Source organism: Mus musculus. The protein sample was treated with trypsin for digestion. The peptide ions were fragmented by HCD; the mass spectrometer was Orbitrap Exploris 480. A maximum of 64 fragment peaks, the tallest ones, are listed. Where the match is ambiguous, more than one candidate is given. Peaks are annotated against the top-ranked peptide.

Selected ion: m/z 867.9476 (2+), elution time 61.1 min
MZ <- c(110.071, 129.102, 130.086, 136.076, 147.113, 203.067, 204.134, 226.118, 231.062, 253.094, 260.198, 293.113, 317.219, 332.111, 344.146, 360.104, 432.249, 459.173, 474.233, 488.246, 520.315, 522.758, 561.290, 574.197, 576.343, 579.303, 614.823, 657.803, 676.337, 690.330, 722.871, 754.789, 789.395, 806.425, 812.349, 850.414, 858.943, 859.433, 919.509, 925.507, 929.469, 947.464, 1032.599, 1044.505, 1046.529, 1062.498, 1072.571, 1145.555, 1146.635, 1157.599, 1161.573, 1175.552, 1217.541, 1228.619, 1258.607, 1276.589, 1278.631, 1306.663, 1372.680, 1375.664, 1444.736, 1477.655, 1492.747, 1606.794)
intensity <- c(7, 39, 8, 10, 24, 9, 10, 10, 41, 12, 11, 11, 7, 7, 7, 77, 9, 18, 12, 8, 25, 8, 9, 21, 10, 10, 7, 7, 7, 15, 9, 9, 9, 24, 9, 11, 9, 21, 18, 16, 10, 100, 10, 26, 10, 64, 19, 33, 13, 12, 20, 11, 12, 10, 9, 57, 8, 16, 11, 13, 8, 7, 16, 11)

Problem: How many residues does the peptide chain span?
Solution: 15 residues long.

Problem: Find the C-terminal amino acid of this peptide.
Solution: Lysine, written K.

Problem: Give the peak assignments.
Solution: y1 = 147.113, y2 = 260.198, y6 = 576.343, y8 = 806.425, y9 = 919.509, y10 = 1032.599, y11 = 1146.635, y12 = 1306.663, y13 = 1492.747, y14 = 1606.794, b7 = 929.469, y1-H2O = 129.102, y1-NH3 = 130.086, y8-NH3 = 789.395, b2-NH3 = 226.118, b11-NH3^2 = 657.803, precursor-H2O^2 = 858.943, precursor-NH3^2 = 859.433

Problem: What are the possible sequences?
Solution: KNWC(+57.02)NLITETAGSLK (confidence 99%)
Probable second peptide in the scan: YEEDKFYLEPYLK (2+), giving b2 = 293.113, y4 = 520.315, b6 = 812.349, y7 = 925.507, y8 = 1072.571, b9 = 1217.541, y11 = 1444.736, b11 = 1477.655